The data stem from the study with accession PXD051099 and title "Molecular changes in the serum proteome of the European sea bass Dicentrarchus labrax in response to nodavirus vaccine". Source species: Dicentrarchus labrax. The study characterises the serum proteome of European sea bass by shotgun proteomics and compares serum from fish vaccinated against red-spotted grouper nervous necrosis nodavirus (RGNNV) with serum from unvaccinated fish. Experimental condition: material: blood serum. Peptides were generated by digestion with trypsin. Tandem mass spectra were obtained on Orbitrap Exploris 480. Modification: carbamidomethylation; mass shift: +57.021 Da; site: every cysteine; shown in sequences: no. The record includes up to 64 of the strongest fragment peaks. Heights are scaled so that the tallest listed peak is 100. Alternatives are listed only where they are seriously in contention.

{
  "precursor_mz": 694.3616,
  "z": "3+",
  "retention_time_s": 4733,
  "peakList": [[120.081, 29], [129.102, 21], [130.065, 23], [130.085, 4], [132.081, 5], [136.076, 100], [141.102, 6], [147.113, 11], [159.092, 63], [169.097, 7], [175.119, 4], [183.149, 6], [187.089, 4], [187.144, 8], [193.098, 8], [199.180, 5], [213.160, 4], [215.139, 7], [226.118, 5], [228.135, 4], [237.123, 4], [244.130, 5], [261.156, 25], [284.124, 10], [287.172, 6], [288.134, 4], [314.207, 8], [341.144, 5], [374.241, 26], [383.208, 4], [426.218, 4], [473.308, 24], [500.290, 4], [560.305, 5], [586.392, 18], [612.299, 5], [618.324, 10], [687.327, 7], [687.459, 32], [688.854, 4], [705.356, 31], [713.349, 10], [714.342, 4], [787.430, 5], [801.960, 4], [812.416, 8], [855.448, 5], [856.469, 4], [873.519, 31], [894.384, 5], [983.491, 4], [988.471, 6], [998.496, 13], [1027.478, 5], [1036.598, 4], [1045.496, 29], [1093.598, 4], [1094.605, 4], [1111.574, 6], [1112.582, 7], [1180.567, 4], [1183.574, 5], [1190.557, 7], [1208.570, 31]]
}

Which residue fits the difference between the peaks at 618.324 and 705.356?
The spacing of 87.032 matches serine (S), whose residue mass is 87.032.

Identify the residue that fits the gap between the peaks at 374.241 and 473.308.
A gap of 99.067 fits valine (V), residue mass 99.068.

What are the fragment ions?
[(147.113, "y1"), (261.156, "y2"), (374.241, "y3"), (473.308, "y4"), (586.392, "y5"), (873.519, "y7"), (1093.598, "y9"), (287.172, "b3"), (618.324, "b6"), (705.356, "b7"), (988.471, "b10"), (1045.496, "b11"), (129.102, "y1-H2O"), (130.085, "y1-NH3"), (244.130, "y2-NH3"), (169.097, "b2-NH3"), (1027.478, "b11-H2O"), (1190.557, "b12-H2O"), (187.144, "internal TI-CO"), (213.160, "internal IV"), (215.139, "internal TI"), (228.135, "internal LN"), (284.124, "internal PAN[+0.9840]"), (288.134, "internal WT"), (314.207, "internal TIV"), (341.144, "internal PAN[+0.9840]G"), (500.290, "internal WTIV"), (120.081, "imm F"), (136.076, "imm Y"), (159.092, "imm W"), (1094.605, "y9 13C")]

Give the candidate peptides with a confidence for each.
KGTPSFSPAN[+0.9840]GYWTIVLNK
Certainty: 95%

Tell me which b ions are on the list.
b3, b6, b7, b10 and b11.

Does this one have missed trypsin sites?
Yes; the enzyme missed 1, after K1.

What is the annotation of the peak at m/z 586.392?
The ion at m/z 586.392 is y5, corresponding to the last 5 residues (IVLNK), charge 1+.